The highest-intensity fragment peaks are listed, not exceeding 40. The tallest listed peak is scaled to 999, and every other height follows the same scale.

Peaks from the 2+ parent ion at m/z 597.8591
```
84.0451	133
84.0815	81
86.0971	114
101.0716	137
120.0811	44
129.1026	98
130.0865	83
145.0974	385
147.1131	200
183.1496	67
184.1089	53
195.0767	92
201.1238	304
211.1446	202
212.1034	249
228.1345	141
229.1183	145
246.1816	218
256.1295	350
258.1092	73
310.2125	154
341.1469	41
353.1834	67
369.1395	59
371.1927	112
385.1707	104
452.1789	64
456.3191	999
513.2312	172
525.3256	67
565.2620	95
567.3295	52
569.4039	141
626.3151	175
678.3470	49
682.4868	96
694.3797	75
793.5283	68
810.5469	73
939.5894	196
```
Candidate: [Delta:H(2)C(2)]-TQEQLIPLVK
Estimated probability: 90%
Also possible: nothing close
PTMs: an acetaldehyde adduct on the N-terminus
Monoisotopic mass: 1193.7020 Da
Mass error: +1.4 ppm
Backbone bonds with an ion: 7 of 9
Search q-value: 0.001
Precursor neutral mass: 1193.704 Da
Annotation:
```
84.0451	133 "immonium E-H2O"
84.0815	81 "immonium K-NH3"
86.0971	114 "immonium L/I"
101.0716	137 "immonium Q"
120.0811	44 "unknown"
129.1026	98 "y1-H2O"
130.0865	83 "y1-NH3"
145.0974	385 "unknown"
147.1131	200 "y1"
183.1496	67 "int IP-CO"
184.1089	53 "unknown"
195.0767	92 "unknown"
201.1238	304 "unknown"
211.1446	202 "int IP"
212.1034	249 "unknown"
228.1345	141 "a2"
229.1183	145 "unknown"
246.1816	218 "y2"
256.1295	350 "b2"
258.1092	73 "int QE"
310.2125	154 "int PLV"
341.1469	41 "unknown"
353.1834	67 "int EQL-H2O"
369.1395	59 "unknown"
371.1927	112 "int EQL"
385.1707	104 "b3"
452.1789	64 "unknown"
456.3191	999 "y4"
513.2312	172 "b4"
525.3256	67 "y9-H2O^2"
565.2620	95 "unknown"
567.3295	52 "unknown"
569.4039	141 "y5"
626.3151	175 "b5"
678.3470	49 "unknown"
682.4868	96 "y6"
694.3797	75 "unknown"
793.5283	68 "unknown"
810.5469	73 "y7"
939.5894	196 "y8"
```

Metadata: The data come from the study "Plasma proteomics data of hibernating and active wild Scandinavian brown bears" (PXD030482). Derived from Ursus arctos arctos. Sample conditions: material: blood plasma (EDTA); extract: 50K MWCO filter permeate. Digestion was done with trypsin. Fragmentation: HCD; instrument: Q Exactive HF.